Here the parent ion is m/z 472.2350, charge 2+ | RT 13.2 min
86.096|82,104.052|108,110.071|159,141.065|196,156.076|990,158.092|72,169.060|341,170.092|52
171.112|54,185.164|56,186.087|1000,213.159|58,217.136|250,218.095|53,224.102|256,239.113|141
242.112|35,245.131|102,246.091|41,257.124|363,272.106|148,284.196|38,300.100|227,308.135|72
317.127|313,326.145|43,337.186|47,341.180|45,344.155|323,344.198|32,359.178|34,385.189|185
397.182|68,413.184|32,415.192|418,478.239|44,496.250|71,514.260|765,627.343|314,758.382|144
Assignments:
ion	m/z
immonium L/I	86.10
immonium M	104.05
immonium H	110.07
y1	156.08
a2	158.09
b2-NH3	169.06
VA internal	171.11
IV-CO internal	185.16
b2	186.09
IV internal	213.16
MI-CO internal	217.14
NM-CO internal	218.10
y2-H2O	239.11
MI internal	245.13
NM internal	246.09
y2	257.12
IVA internal	284.20
b3-NH3	300.10
b3	317.13
y3-H2O	326.15
y3	344.16
MIV internal	344.20
y4-H2O	397.18
b4-NH3	413.18
y4	415.19
y5-H2O	496.25
y5	514.26
y6	627.34
y7	758.38
Peptide call: ANMIVASTH - 99%
Modified residues: none
Formula: C39H66N12O13S
Calculated mass: 942.4593 Da
Mass error: -4.1 ppm
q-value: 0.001
Measured neutral mass: 942.455 Da
Termini: one end was not made by the enzyme
Order not fixed by the main ion series: A1-N2

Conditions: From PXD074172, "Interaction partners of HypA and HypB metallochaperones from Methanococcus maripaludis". The sample was prepared from Methanococcus maripaludis. Strep-tagged bait proteins purified on Strep-Tactin resin; bait-containing fractions combined and processed (some as gel bands); LC-MS/MS on Orbitrap Fusion Lumos. Conditions of this sample: material: Strep-Tactin affinity-purified protein complexes. Proteolysis was carried out with trypsin. The mass spectrometer was Orbitrap Fusion Lumos.